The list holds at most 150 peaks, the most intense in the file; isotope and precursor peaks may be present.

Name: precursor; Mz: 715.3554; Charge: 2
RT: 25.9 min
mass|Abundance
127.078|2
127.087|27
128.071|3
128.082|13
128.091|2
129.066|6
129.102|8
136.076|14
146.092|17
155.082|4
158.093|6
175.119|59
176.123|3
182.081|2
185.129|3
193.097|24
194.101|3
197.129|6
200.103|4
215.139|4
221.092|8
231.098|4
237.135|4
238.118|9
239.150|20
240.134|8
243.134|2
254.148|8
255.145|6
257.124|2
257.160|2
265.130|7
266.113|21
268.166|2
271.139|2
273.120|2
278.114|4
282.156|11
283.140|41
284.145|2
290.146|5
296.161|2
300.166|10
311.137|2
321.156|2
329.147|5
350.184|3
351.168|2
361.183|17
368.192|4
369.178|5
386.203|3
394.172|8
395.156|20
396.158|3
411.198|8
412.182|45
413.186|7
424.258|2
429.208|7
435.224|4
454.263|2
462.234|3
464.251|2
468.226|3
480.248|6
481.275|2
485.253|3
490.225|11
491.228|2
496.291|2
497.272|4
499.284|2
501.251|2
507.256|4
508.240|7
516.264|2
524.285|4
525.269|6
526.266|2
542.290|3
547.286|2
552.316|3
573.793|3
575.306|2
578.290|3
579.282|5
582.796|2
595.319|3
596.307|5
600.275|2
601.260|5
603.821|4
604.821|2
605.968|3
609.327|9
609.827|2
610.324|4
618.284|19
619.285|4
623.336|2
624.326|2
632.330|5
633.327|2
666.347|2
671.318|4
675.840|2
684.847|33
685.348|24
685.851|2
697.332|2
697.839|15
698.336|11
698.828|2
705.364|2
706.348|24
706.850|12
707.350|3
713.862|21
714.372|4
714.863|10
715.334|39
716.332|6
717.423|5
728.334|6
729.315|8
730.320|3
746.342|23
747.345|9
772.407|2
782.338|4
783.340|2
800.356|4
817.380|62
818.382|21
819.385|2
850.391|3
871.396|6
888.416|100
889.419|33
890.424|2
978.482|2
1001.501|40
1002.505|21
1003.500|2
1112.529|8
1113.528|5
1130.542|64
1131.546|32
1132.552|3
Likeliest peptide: QK(+43.01)EIAAQQEADR, probability 0.90
Modified residues: carbamylation on K2; Calculated mass: 1428.6957 Da; Mass error: +0.4 ppm; Explained intensity: 58%; Bond coverage: 10 of 11; Organism: Salpingoeca rosetta; Measured neutral mass: 1428.696 Da; Order taken from the database: Q1-K2
Annotated peaks:
| m/z | ion |
|---|---|
| 175.119 | y1+ |
| 290.146 | y2+ |
| 361.183 | y3+ |
| 490.225 | y4+ |
| 618.284 | y5+ |
| 746.342 | y6+ |
| 817.380 | y7+ |
| 888.416 | y8+ |
| 1001.501 | y9+ |
| 501.251 | y9++ |
| 1130.542 | y10+ |
| 300.166 | b2+ |
| 429.208 | b3+ |
| 542.290 | b4+ |
| 158.093 | y1-NH3+ |
| 273.120 | y2-NH3+ |
| 600.275 | y5-H2O+ |
| 601.260 | y5-NH3+ |
| 728.334 | y6-H2O+ |
| 729.315 | y6-NH3+ |
| 800.356 | y7-NH3+ |
| 871.396 | y8-NH3+ |
| 1112.529 | y10-H2O+ |
| 282.156 | b2-H2O+ |
| 283.140 | b2-NH3+ |
| 411.198 | b3-H2O+ |
| 412.182 | b3-NH3+ |
| 524.285 | b4-H2O+ |
| 525.269 | b4-NH3+ |
| 595.319 | b5-H2O+ |
| 596.307 | b5-NH3+ |
| 462.234 | b8-NH3++ |
| 706.348 | parent-H2O++ |
| 185.129 | IA internal |
| 200.103 | AQ internal |
| 215.139 | EI-CO internal |
| 243.134 | EI internal |
| 257.124 | QQ internal |
| 271.139 | AAQ internal |
| 311.137 | QEA-H2O internal |
| 329.147 | QEA internal |
| 176.123 | y1+ 13C |
| 284.145 | b2-NH3+ 13C |
| 413.186 | b3-NH3+ 13C |
| 491.228 | y4+ 13C |
| 619.285 | y5+ 13C |
| 706.850 | parent-H2O++ 13C |
| 707.350 | parent-H2O++ 13C2 |
| 730.320 | y6-NH3+ 13C |
| 747.345 | y6+ 13C |
| 818.382 | y7+ 13C |
| 819.385 | y7+ 13C2 |
| 889.419 | y8+ 13C |
| 890.424 | y8+ 13C2 |
| 1002.505 | y9+ 13C |
| 1003.500 | y9+ 13C2 |
| 1113.528 | y10-H2O+ 13C |
| 1131.546 | y10+ 13C |
| 1132.552 | y10+ 13C2 |

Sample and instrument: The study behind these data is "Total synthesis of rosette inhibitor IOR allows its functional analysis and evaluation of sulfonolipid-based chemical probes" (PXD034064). Digestion protease: trypsin.